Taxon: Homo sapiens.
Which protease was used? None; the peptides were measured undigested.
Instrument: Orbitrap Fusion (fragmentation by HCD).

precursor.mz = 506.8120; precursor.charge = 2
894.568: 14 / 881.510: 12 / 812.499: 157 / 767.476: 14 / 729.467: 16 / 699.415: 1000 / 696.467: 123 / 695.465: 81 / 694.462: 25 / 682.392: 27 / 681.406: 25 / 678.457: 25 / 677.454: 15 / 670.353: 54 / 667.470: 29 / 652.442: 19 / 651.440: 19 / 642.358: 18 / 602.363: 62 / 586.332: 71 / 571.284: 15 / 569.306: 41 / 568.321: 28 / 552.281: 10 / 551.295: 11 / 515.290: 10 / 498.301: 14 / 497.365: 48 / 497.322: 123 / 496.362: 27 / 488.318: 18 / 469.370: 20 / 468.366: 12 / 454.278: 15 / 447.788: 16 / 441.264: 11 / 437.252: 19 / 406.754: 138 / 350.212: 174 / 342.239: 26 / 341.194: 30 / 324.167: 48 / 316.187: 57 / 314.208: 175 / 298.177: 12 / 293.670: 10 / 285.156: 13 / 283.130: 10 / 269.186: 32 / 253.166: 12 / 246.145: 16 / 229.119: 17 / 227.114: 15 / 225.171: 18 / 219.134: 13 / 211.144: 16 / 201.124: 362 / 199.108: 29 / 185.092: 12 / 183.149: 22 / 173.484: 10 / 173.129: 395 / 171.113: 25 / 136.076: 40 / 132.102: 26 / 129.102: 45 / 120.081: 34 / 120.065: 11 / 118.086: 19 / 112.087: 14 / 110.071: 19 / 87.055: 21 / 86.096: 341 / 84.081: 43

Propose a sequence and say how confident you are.
SLLPSRINL, probability 99%

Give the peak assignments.
699.415 [y6] | 173.129 [a2] | 201.124 [b2] | 86.096 [immonium L/I] | 314.208 [b3] | 350.212 [y6^2] | 812.499 [y7] | 406.754 [y7^2] | 497.322 [y4-H2O] | 602.363 [y5] | 341.194 [int(PSR)] | 568.321 [int(PSRIN)] | 682.392 [y6-NH3] | 132.102 [y1] | 681.406 [y6-H2O] | 183.149 [int(LP-CO)] | 87.055 [immonium N] | 229.119 [y2-NH3] | 246.145 [y2] | 211.144 [int(LP)] | 454.278 [int(LPSR)] | 112.087 [immonium R-NH3] | 767.476 [b7] | 298.177 [int(LPS)] | 185.092 [int(PS)] | 441.264 [b8^2]

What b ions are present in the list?
b2, b3, b7 and b8.